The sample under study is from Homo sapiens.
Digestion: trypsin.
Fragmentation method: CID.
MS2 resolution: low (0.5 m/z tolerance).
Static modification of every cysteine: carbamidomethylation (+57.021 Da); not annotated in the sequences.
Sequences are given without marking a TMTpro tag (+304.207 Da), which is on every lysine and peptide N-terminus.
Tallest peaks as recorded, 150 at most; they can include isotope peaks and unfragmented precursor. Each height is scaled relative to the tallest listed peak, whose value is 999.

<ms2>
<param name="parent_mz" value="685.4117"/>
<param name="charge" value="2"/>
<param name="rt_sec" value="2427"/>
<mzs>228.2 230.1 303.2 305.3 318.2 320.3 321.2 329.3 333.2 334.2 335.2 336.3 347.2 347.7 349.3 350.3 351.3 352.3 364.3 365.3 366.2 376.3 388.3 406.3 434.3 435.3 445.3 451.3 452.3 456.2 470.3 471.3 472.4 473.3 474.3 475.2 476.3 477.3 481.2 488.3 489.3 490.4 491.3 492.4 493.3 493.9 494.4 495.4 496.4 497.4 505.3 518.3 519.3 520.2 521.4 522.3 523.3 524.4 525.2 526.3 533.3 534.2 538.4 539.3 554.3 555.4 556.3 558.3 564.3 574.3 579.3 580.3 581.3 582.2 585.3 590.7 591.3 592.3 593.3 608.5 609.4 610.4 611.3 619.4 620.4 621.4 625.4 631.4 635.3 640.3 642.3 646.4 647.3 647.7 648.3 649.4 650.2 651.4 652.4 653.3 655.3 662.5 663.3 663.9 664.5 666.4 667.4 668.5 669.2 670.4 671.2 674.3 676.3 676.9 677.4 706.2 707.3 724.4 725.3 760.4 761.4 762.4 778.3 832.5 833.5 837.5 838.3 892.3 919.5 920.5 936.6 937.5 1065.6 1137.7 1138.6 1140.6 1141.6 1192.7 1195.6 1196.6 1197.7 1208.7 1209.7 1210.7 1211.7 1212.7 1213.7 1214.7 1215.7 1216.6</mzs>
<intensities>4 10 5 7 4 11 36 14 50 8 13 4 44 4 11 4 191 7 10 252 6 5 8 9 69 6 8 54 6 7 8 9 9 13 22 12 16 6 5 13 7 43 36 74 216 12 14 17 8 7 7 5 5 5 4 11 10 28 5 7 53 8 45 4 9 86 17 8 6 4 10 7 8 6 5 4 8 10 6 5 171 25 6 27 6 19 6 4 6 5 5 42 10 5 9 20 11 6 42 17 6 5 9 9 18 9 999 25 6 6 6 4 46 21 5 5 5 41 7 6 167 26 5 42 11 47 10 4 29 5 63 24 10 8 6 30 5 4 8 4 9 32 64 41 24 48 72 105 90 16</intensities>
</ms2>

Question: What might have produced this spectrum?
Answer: EVLDASK
Confidence in the match: 99%

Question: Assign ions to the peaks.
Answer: 451.3 [y1]; 538.4 [y2]; 609.4 [y3]; 724.4 [y4]; 837.5 [y5]; 936.6 [y6]; 533.3 [b2]; 646.4 [b3]; 761.4 [b4]; 832.5 [b5]; 919.5 [b6]; 452.3 [y1+i]; 534.2 [b2+i]; 539.3 [y2+i]; 610.4 [y3+i]; 647.3 [b3+i]; 725.3 [y4+i]; 762.4 [b4+i]; 833.5 [b5+i]; 838.3 [y5+i]; 920.5 [b6+i]; 937.5 [y6+i]

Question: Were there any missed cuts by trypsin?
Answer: There are none.